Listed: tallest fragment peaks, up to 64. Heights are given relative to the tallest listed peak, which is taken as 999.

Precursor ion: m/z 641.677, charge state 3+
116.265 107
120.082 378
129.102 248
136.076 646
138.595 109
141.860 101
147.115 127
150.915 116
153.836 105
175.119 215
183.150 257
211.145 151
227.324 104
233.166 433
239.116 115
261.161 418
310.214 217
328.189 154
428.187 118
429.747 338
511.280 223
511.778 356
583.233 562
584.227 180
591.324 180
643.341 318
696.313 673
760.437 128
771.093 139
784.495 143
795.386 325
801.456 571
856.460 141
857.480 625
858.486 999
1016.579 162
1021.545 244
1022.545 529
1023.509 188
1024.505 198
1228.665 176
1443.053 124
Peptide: HMENALVLDVPLVVDMK
How sure: probable
Modified residues: none
Chemical formula: C85H143N21O25S2
Monoisotopic mass: 1922.0005 Da
Intensity explained: 30%
Order not shown by the fragments: H1-A5, L8-D9, P11-L12, V13-M16
Matched peaks:
* 147.12 = y1
* 591.32 = y5
* 801.46 = y7
* 583.23 = b5
* 696.31 = b6
* 795.39 = b7
* 1023.51 = b9
* 129.10 = y1-18
* 310.21 = VPL internal
* 328.19 = VLD internal
* 1024.51 = b9 13C

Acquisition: The origin of the sample is Desulfofundulus sp. TPOSR. Conditions of this sample: strain: TPOSR (DSM 110707); genome: GCF_011393055.1; material: cells; treatment: lactate (20 mM) as electron donor; time: mid-exponential phase. The protease here was trypsin. Instrument and fragmentation method: Orbitrap Exploris 480, HCD.